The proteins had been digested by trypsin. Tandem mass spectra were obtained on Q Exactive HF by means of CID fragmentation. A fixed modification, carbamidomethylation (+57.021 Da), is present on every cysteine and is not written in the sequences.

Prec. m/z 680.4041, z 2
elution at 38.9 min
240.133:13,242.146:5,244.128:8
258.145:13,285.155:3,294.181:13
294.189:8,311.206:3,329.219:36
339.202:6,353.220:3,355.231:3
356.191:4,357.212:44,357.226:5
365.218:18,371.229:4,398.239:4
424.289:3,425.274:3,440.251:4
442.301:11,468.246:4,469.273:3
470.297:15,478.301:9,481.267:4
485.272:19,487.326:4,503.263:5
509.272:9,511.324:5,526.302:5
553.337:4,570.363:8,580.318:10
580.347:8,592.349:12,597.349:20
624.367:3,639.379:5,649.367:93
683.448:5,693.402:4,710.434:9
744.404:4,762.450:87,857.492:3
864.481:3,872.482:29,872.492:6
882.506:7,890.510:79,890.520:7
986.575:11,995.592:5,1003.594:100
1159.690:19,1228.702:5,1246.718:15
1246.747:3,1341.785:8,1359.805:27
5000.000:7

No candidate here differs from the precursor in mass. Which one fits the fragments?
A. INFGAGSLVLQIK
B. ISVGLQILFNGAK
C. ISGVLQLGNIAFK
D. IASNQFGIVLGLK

ISGVLQLGNIAFK, listed as C.

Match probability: 99%
Labelled peaks:
b3-18	240.133
internal SGV	244.128
b3	258.145
internal LGN	285.155
y2	294.181
a4	329.219
b4-18	339.202
internal LQL	355.231
internal GNIA	356.191
b4	357.212
y3	365.218
internal GVLQ	398.239
a5	442.301
b5	470.297
y4	478.301
y11^2	580.347
y5	592.349
y6	649.367
y7	762.450
b9	882.506
y8	890.510
y9-17	986.575
b10	995.592
y9	1003.594
y11	1159.690
y12-18	1228.702
y12	1246.718
precursor	1359.805